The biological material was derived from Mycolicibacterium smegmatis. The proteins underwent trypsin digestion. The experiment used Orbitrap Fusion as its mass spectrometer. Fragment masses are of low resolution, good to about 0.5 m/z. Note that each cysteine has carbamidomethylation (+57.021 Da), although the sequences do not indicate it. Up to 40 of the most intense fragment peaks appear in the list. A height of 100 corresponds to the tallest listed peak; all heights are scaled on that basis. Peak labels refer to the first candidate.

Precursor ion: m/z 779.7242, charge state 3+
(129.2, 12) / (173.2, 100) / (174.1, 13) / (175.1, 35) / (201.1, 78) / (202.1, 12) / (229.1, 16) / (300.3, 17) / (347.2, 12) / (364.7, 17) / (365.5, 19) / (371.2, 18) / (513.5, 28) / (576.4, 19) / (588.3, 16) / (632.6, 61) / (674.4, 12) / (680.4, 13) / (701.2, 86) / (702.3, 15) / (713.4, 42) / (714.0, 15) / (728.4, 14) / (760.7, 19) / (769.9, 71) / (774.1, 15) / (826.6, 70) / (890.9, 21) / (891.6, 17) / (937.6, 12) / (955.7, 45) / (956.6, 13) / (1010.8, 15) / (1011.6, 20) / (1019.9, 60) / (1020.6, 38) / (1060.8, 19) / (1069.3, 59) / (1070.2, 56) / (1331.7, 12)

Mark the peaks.
175.1 is y1, 371.2 is y3, 728.4 is y6, 364.7 is y6²⁺, 632.6 is y11²⁺, 701.2 is y12²⁺, 769.9 is y13²⁺, 513.5 is y13³⁺, 890.9 is y15²⁺, 1019.9 is y17²⁺, 680.4 is y17³⁺, 1069.3 is y18²⁺, 713.4 is y18³⁺, 201.1 is b2, 300.3 is b3, 937.6 is b8, 1331.7 is b12, 1010.8 is y17-H2O²⁺, 173.2 is a2, 774.1 is prec-H2O³⁺

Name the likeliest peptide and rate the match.
- SLVEEELHHLSGYDNSRPVR, 99%

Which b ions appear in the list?
b2, b3, b8 and b12.

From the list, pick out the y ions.
y1, y3, y6, y11, y12, y13, y15, y17 and y18.

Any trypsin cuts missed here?
The peptide contains none.